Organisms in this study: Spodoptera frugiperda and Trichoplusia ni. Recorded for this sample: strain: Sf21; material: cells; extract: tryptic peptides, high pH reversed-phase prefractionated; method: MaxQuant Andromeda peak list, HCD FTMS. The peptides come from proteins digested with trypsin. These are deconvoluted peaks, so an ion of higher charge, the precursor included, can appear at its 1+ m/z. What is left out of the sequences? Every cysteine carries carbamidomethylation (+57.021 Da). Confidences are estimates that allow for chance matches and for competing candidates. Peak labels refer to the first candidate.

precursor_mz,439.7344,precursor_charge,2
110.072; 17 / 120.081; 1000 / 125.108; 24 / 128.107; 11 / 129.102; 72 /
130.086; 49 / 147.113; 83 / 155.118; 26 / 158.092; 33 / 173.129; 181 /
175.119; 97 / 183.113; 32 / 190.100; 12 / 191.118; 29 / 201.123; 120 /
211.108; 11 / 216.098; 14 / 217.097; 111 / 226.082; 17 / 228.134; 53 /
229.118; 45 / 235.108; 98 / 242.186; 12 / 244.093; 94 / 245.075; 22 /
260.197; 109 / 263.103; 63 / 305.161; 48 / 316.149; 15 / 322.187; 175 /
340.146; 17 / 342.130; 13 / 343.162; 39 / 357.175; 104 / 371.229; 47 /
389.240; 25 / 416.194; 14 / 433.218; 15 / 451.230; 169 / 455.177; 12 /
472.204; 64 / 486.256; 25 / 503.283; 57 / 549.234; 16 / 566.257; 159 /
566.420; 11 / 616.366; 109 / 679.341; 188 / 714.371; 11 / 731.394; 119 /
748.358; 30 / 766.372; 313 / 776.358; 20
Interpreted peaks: 120.081 is immonium F; 129.102 is y1-H2O; 130.086 is y1-NH3; 147.113 is y1; 201.123 is internal DL-CO; 216.098 is internal NE-CO; 226.082 is internal NE-H2O; 228.134 is internal LN; 229.118 is internal DL; 235.108 is a2; 242.186 is y2-H2O; 244.093 is internal NE; 260.197 is y2; 263.103 is b2; 343.162 is internal DLN; 357.175 is internal LNE; 371.229 is y3-H2O; 389.240 is y3; 472.204 is internal DLNE; 486.256 is y4-NH3; 503.283 is y4; 616.366 is y5; 714.371 is y6-NH3; 731.394 is y6
Plausible peptides:
  FDLNELK (prob. 99%)
Monoisotopic mass: 877.4545 Da | Cleavages seen: 6 of 6 | Precursor neutral mass: 877.454 Da | Order not fixed by the main ion series: none